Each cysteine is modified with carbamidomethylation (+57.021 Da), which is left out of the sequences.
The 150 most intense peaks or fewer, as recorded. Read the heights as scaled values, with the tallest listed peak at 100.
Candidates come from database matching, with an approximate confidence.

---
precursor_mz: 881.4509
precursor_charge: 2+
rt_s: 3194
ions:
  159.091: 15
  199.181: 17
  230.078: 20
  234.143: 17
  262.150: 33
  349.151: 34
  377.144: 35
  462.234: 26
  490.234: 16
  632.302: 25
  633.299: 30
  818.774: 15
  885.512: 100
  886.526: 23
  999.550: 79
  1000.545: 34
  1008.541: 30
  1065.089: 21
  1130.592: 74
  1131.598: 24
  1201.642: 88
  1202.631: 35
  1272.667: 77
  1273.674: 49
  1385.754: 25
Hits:
  N[+0.9840]GGFLAAMNPLNTVVSR, probability 95%
Chemical formula: C76H124N22O24S | Calculated mass: 1760.8880 Da | Precursor mass error: -0.4 ppm | Matched intensity: 78% | Bonds covered: 8 of 16 | Measured neutral mass: 1760.887 Da
Ion assignments: 230.078: b3, 262.150: y2, 349.151: a4, 377.144: b4, 462.234: a5, 490.234: b5, 632.302: b7, 885.512: y8, 999.550: y9, 1000.545: y9 isotope, 1130.592: y10, 1131.598: y10 isotope, 1201.642: y11, 1272.667: y12, 1273.674: y12 isotope, 1385.754: y13

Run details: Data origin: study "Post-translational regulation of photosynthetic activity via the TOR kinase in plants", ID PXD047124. Sample organism: Nicotiana benthamiana. The sample: material: leaf; treatment: biotin labelling; time: 30 min; extract: streptavidin enrichment of biotinylated proteins. The digest was prepared with trypsin. Data were collected with HCD fragmentation on Q Exactive.